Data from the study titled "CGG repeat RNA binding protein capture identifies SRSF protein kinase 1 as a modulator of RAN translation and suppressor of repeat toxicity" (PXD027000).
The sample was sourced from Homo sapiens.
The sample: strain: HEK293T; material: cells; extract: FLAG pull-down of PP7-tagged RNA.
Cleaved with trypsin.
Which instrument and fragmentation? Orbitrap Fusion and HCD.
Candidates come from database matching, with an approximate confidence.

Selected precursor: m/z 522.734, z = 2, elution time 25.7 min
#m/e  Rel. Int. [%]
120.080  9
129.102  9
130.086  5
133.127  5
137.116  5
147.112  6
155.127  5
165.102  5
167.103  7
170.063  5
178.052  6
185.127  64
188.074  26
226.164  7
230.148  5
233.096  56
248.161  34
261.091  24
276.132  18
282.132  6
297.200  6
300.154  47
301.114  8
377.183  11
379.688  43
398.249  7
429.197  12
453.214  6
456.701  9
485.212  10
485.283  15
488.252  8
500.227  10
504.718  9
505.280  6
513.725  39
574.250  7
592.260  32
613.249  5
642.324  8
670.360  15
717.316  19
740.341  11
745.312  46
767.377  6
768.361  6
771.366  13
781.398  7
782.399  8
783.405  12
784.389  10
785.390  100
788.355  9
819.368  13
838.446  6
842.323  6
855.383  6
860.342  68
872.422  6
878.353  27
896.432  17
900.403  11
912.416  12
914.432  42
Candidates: {"GGGDR[Label:13C(6)15N(4)]YEDR[Label:13C(6)15N(4)]": "99%"}
Mods: a heavy SILAC label on R5 and a heavy SILAC label on R9
Elemental formula: C28[13C]12H61N7[15N]8O17
Intensity explained: 37%
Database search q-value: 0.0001
Protein: Eukaryotic translation initiation factor 4B (EIF4B, P23588)
Location: 293-301
Organism: Homo sapiens
Neutral mass: 1043.453 Da
Peak labels:
- y(1), 185.127
- y(2), 300.154
- y(5)²⁺, 379.688
- y(3), 429.197
- prec-H2O²⁺, 513.725
- y(4)-H2O, 574.250
- y(4), 592.260
- a(7), 717.316
- b(7), 745.312
- b(8)-H2O, 842.323
- y(6)-H2O, 855.383
- b(8), 860.342
- y(7)-H2O, 912.416